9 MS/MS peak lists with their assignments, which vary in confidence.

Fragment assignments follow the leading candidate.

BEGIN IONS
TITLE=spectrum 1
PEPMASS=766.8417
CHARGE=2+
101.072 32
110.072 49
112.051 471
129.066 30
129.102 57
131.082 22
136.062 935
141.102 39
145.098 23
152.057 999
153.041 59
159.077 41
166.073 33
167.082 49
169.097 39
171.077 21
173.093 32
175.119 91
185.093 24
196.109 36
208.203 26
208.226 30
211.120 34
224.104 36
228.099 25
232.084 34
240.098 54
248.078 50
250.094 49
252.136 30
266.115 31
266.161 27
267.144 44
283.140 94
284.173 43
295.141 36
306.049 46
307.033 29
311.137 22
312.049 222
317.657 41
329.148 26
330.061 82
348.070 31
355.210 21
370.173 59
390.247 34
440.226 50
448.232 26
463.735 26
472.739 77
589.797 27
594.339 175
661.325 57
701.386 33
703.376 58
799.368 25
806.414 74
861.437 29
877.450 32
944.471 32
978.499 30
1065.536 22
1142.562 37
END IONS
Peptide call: not identified

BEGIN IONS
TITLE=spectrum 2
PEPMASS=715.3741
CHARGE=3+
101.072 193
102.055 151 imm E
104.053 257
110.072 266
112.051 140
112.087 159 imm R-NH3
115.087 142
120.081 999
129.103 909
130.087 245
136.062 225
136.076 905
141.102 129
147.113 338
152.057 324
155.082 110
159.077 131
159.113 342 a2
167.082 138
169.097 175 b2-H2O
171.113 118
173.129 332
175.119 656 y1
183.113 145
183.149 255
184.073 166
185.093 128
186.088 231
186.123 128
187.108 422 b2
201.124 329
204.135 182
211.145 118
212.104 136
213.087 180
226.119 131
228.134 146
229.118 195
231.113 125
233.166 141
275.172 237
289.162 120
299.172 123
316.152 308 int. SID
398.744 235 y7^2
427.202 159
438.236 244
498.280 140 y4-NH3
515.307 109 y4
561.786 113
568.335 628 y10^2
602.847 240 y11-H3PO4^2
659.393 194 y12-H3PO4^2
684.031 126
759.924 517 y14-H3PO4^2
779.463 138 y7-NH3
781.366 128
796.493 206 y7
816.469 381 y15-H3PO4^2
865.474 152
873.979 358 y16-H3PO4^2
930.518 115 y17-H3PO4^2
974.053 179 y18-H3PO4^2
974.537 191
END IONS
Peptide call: VSIDLSNLS[Phospho]PIEPLAPSRR
Confidence: very strong
Error: -1.6 ppm | Intensity explained: 36%

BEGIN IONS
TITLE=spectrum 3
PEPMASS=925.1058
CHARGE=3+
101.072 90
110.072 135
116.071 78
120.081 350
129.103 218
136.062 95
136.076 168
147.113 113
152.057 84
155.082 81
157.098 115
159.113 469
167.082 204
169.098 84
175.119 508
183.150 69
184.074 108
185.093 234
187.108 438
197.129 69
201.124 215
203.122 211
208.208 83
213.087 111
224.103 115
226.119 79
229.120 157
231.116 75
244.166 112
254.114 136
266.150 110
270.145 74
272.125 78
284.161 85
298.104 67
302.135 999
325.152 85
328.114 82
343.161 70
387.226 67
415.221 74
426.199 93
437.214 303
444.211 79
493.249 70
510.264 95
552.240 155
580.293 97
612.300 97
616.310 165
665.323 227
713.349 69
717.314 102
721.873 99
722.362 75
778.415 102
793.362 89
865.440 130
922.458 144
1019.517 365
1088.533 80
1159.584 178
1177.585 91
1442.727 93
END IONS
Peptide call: no peptide assigned

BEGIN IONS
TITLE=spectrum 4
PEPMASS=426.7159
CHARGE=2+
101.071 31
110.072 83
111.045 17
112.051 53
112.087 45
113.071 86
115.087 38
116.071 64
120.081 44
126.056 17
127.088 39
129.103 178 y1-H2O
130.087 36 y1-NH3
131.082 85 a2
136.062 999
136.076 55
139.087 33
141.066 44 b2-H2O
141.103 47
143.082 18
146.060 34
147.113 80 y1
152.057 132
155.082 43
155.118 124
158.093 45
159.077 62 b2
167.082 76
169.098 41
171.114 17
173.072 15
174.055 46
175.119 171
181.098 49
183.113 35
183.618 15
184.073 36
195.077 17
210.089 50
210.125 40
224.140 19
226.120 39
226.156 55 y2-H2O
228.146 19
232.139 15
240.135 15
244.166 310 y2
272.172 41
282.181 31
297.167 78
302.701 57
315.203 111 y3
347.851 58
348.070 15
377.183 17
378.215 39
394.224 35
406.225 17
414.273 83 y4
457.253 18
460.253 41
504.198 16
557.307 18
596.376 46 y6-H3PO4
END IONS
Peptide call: ASS[Phospho]IVAPK
Confidence: strong
Close rivals: AS[Phospho]SIVAPK - very weak
Error: +2.2 ppm | Intensity explained: 25%

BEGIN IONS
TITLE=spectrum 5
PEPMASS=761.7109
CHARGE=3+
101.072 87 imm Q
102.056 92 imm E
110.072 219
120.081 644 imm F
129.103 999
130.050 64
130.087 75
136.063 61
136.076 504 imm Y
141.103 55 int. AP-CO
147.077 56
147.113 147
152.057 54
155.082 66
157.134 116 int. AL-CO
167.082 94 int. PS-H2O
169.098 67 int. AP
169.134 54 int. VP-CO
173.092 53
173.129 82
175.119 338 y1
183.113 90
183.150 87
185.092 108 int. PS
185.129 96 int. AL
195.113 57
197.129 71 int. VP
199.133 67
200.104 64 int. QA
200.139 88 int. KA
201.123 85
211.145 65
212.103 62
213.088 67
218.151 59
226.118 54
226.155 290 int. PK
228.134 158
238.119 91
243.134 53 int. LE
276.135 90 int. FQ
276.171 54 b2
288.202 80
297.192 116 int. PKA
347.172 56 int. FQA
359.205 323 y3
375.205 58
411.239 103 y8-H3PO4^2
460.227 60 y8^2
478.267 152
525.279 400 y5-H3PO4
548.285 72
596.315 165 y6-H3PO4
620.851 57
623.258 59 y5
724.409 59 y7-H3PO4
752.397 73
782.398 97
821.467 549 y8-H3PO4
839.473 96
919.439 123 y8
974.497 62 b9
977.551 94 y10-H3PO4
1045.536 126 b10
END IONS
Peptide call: KFQALEAEGAYGVPKAPS[Phospho]PSR
Confidence: very strong
Error: +0.5 ppm | Intensity explained: 60%

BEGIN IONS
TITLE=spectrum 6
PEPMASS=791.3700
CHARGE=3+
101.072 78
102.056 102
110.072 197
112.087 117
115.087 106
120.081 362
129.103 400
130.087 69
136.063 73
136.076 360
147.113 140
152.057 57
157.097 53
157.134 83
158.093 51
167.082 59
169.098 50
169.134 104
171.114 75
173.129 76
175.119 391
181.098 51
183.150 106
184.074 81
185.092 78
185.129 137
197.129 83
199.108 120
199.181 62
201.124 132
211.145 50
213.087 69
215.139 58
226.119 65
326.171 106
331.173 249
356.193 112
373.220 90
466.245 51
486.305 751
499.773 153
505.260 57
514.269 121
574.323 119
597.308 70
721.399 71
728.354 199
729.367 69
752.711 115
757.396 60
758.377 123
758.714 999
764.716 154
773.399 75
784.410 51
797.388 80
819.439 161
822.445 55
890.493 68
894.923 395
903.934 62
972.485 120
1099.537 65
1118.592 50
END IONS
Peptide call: unassigned

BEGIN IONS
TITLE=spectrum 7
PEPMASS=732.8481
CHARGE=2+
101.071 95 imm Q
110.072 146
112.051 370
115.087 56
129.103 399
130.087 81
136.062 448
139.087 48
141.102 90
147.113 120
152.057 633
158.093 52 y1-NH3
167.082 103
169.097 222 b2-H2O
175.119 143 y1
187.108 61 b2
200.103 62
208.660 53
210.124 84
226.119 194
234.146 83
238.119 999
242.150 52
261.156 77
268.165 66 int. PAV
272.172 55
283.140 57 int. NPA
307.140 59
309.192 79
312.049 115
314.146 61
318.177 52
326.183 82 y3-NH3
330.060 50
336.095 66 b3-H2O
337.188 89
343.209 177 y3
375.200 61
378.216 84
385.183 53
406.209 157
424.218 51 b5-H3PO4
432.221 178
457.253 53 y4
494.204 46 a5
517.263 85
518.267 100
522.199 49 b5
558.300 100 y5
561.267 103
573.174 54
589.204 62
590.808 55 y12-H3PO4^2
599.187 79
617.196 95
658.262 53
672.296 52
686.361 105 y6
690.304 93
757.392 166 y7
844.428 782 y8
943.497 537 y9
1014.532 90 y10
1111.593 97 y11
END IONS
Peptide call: VSS[Phospho]PAVSAQTNPAR
Confidence: strong
Error: +3.2 ppm | Intensity explained: 35%

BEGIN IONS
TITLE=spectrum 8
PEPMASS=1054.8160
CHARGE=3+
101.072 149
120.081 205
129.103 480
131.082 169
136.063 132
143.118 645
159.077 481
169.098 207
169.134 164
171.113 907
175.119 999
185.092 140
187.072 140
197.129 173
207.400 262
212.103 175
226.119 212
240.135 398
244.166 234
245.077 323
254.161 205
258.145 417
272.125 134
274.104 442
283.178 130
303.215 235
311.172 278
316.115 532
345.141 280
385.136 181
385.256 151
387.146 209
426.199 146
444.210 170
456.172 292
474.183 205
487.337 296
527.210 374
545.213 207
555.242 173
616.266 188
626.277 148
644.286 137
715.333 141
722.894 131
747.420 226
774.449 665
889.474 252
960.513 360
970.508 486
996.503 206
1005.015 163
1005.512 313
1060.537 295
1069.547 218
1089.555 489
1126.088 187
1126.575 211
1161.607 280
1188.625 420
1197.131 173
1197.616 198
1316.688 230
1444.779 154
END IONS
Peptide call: unknown

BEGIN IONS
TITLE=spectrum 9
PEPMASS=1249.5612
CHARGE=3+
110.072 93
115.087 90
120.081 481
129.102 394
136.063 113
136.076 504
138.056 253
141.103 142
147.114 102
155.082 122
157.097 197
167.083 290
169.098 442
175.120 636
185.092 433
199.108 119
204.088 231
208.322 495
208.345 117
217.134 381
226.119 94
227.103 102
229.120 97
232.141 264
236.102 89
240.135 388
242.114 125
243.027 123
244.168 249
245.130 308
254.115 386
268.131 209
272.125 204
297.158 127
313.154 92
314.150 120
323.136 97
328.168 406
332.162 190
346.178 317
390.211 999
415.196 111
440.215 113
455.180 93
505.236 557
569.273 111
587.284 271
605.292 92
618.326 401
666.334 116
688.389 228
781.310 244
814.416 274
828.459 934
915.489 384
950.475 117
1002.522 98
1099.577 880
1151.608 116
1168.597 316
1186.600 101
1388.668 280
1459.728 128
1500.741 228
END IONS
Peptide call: unassigned

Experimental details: Sampled organism(s): Neurospora crassa. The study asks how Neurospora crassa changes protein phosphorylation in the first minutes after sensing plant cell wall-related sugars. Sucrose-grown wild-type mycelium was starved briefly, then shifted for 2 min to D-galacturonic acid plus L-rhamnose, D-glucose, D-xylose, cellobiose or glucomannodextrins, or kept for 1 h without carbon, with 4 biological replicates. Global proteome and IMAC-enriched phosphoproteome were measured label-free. MS used: Q Exactive.